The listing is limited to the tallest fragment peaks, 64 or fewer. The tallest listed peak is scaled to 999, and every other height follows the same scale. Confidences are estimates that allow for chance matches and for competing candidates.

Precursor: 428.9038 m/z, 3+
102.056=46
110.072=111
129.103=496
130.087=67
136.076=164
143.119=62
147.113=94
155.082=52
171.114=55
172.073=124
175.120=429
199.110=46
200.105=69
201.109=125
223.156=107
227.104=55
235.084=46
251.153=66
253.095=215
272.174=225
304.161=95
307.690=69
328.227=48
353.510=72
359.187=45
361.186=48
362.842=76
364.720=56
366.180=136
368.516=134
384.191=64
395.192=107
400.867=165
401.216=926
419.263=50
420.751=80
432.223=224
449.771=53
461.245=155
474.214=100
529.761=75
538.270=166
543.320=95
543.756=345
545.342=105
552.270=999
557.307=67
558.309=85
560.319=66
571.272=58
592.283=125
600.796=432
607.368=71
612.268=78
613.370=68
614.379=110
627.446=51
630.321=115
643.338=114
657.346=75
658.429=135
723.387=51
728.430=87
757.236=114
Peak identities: 102.056 imm E | 129.103 y1-H2O+ | 130.087 y1-NH3+ | 147.113 y1+ | 172.073 b2+ | 364.720 y7++ | 449.771 y9++ | 543.320 y5+ | 557.307 y11++ | 728.430 y7+
Possible identities:
- NGNTGIGKPEGLK (90%)
Modified residues: none; Molecular formula: C54H93N17O19; Share of listed intensity explained: 13%; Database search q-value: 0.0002; From protein: Endoribonuclease YoeB (DEACI_1623, A0A8S0X4P7); Protein's organism: Acididesulfobacillus acetoxydans; Order not fixed by the main ion series: N1-G2, N3-T4, G5-I6, G7-K8, P9-L12

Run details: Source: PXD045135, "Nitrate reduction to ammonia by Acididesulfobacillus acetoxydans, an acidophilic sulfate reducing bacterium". This sample is of Acididesulfobacillus acetoxydans origin. Acididesulfobacillus acetoxydans, an acidophilic sulfate reducer, was grown with nitrate or sulfate as electron acceptor to find enzymes of dissimilatory nitrate reduction to ammonium. Comparative proteomics of four biological replicates per condition was performed. Sample details: strain: DSM 29876; material: cells; medium: anoxic basal medium with glycerol and yeast extract; time: mid-exponential phase; treatment: nitrate as electron acceptor (20 mM nitrate). Proteolysis: trypsin. Data were collected with HCD fragmentation on Orbitrap Exploris 480.